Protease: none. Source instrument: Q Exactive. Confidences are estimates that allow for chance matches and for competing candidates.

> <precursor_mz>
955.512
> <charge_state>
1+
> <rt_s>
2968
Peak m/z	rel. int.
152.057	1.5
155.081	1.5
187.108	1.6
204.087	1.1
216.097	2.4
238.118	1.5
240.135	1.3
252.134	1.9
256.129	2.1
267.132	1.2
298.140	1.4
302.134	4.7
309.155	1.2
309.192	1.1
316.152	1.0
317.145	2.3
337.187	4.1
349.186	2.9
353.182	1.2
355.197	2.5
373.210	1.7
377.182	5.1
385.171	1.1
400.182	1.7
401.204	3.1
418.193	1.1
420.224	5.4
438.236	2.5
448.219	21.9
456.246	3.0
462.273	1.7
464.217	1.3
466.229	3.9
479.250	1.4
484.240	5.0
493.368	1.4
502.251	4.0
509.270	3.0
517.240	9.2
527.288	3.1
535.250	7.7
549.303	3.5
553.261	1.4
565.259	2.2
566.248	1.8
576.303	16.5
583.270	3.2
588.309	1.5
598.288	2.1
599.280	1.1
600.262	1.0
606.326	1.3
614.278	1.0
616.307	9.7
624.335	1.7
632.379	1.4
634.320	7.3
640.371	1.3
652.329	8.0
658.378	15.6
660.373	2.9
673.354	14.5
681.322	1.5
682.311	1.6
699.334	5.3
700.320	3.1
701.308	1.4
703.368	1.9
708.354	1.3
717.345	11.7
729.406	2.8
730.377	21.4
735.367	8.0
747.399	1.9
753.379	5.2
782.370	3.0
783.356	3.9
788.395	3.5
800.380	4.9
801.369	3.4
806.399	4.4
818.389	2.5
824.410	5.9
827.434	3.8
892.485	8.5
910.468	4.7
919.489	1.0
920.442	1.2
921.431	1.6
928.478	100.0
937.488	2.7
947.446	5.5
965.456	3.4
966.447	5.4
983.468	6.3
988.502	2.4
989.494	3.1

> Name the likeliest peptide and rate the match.
EPAPASVTAL
Chance of being right: 0.99

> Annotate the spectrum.
internal-PAS-18	238.118
internal-APA	240.135
internal-PAS	256.129
b3	298.140
internal-PAPA	337.187
internal-PASV	355.197
a5	438.236
b5-18	448.219
internal-PASVT	456.246
b5	466.229
b6-18	535.250
b6	553.261
a7	624.335
b7-18	634.320
y7-18	640.371
b7	652.329
y7	658.378
y8	729.406
b8-18	735.367
b8	753.379
b9-18	806.399
b9	824.410
p-18	937.488

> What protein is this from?
Heat shock factor protein 1 (HSF1, Q00613), residues 339 to 348.

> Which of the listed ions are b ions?
b3, b5, b6, b7, b8 and b9.